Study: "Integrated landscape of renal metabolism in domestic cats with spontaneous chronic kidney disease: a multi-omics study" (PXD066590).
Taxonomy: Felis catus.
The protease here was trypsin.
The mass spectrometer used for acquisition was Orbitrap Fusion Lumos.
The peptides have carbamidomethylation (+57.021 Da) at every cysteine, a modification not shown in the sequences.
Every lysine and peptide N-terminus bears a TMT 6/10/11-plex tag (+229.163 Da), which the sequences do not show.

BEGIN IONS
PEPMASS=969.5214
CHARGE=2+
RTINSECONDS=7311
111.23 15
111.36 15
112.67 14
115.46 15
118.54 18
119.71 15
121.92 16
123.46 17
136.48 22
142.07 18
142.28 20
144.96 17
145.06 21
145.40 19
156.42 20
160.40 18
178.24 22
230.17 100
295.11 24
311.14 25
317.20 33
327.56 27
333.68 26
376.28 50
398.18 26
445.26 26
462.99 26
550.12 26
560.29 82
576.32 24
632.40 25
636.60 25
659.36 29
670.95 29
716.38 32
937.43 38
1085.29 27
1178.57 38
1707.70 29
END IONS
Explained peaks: 230.17: tag ion | 317.20: b1 | 376.28: y1 | 445.26: b2 | 560.29: b3 | 659.36: b4 | 716.38: b5 | 1178.57: b8
Potential peptides:
1. SQDVGFWEGEVVK (prob. 0.99)
Modified residues: only the fixed ones | Elemental formula: C83[13C]8H138N18[15N]2O26 | Calculated monoisotopic mass: 1937.0300 Da | Precursor mass error: -0.9 ppm | Bond coverage: 7 of 12 | Measured neutral mass: 1937.028 Da